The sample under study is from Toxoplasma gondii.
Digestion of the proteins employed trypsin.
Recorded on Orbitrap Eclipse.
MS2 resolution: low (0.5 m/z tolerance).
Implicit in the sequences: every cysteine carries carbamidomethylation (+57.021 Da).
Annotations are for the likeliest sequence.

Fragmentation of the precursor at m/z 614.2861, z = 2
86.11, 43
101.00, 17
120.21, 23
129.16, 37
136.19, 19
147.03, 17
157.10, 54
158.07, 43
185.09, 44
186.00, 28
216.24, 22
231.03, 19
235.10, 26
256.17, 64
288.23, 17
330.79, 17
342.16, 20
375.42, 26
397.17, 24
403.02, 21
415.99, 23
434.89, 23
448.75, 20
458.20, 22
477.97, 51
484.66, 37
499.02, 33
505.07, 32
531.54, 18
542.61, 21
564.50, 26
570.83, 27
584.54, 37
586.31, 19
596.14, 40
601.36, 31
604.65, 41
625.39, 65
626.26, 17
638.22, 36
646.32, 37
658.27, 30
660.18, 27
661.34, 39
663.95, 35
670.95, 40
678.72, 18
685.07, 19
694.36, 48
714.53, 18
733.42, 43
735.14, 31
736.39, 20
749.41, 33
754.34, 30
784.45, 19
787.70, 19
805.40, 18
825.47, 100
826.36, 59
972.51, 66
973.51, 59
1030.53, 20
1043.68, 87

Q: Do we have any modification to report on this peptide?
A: No.

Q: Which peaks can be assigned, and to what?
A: 625.39: y5, 754.34: y6, 825.47: y7, 972.51: y8, 1043.68: y9, 570.83: y10++, 185.09: b2, 256.17: b3, 157.10: a2 or y1-H2O, 120.21: Imm-F, 626.26: y5 13C, 826.36: y7 13C

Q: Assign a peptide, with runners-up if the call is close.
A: SPAFAEFESSR - 99%

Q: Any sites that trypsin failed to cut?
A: There are none.

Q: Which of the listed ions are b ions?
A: b2 and b3.

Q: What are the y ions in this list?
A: y5, y6, y7, y8, y9 and y10.